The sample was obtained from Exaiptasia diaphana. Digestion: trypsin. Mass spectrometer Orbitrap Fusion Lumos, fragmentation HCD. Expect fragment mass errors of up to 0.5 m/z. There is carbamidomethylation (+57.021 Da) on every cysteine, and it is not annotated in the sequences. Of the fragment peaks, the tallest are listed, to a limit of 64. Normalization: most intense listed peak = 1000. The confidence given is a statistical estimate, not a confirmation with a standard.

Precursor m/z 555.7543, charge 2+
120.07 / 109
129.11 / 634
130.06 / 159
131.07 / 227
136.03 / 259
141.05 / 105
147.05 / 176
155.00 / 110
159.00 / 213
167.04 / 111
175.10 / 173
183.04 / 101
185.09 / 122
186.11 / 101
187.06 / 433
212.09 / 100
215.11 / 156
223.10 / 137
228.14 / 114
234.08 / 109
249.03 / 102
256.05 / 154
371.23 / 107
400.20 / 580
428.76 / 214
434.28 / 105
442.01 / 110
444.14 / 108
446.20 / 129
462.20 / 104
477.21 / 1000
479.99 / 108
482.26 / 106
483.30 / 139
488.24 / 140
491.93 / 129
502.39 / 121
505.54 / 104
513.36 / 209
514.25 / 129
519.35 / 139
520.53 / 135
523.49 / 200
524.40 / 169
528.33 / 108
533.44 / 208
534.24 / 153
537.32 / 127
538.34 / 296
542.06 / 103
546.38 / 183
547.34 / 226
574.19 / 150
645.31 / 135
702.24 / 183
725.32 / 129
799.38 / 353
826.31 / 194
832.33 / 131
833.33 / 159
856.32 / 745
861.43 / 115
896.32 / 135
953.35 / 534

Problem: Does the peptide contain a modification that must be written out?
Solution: Yes, this peptide has oxidation on M4.

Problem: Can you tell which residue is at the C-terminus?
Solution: K, lysine.

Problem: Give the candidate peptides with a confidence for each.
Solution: DVDM[+15.9949]DSVVSK 0.98

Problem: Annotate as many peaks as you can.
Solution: 477.21 b4, 129.11 y1-H2O, 187.06 a2, 147.05 y1, 215.11 b2, 574.19 b5-H2O, 519.35 y5, 896.32 y8, 234.08 y2

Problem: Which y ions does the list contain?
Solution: y1, y2, y5 and y8.

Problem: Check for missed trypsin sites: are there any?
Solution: No site was missed.